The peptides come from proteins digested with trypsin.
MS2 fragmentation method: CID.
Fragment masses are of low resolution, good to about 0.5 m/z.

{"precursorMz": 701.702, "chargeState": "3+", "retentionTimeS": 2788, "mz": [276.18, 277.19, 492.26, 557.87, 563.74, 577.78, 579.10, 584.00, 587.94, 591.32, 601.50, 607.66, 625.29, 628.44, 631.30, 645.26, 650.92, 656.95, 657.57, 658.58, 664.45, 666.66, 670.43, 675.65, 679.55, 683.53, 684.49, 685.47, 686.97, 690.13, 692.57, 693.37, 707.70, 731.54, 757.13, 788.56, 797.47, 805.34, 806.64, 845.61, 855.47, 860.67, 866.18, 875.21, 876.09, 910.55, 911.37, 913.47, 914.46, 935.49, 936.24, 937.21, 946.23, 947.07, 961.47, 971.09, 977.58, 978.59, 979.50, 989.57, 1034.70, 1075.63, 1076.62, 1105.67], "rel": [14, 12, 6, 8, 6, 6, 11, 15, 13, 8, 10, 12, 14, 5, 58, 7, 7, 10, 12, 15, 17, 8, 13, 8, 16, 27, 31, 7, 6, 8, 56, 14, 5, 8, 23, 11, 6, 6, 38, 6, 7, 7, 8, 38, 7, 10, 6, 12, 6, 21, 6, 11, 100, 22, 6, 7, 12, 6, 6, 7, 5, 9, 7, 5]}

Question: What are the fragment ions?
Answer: b11 2+ = 557.87, y15 3+ = 584.00, b6 = 591.32, b12 2+ = 601.50, y16 3+ = 607.66, y10 2+ = 628.44, y17 3+ = 631.30, y13 2+ = 757.13, b15-H2O 2+ = 788.56, y14 2+ = 806.64, y15 2+ = 875.21, y16 2+ = 910.55, b17 2+ = 935.49, y17-H2O 2+ = 937.21, y17 2+ = 946.23, b10 = 977.58, b10 isotope = 978.59, y8 = 989.57

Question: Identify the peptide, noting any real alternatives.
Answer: IVAAHVVTGEHSQYTLYSK (99%)

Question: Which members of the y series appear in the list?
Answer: y8, y10, y13, y14, y15, y16 and y17.

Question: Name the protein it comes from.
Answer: DNA topoisomerase 4 subunit A (parC, P0C1U9), residues 744 to 762 (shared; other genes: 5).